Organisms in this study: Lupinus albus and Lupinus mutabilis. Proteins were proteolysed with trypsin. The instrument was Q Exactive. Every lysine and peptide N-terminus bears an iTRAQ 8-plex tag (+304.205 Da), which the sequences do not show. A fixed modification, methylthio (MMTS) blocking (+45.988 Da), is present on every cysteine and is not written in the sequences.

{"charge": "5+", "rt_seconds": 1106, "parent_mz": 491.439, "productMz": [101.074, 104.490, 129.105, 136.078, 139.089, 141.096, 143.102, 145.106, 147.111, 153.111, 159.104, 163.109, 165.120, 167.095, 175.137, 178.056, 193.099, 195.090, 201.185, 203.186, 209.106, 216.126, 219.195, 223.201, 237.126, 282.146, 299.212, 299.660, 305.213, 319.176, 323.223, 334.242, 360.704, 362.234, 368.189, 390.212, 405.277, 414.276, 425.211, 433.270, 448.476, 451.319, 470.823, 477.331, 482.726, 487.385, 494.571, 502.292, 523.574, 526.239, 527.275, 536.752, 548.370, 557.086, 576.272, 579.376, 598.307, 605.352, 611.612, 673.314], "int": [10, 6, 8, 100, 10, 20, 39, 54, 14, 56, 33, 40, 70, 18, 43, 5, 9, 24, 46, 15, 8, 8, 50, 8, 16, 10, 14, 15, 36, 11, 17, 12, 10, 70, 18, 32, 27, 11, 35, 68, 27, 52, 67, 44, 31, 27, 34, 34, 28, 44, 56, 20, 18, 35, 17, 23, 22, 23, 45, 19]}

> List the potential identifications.
GASTYTSHGHVSN[Deamidated]GGHAHAGSR
Probability: 95%

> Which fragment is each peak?
m/z 136.078: immonium Y
m/z 299.660: y6++
m/z 305.213: tag ion
m/z 319.176: y3
m/z 334.242: a1
m/z 362.234: b1
m/z 368.189: y7++
m/z 390.212: y4
m/z 405.277: a2
m/z 425.211: y9++
m/z 433.270: b2
m/z 482.726: y10++
m/z 494.571: y15+++
m/z 502.292: b3-H2O
m/z 523.574: y16+++
m/z 526.239: y11++
m/z 527.275: y5
m/z 598.307: y6
m/z 611.612: y18+++

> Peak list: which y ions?
y3, y4, y5, y6, y7, y9, y10, y11, y15, y16 and y18.

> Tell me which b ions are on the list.
b1 and b2.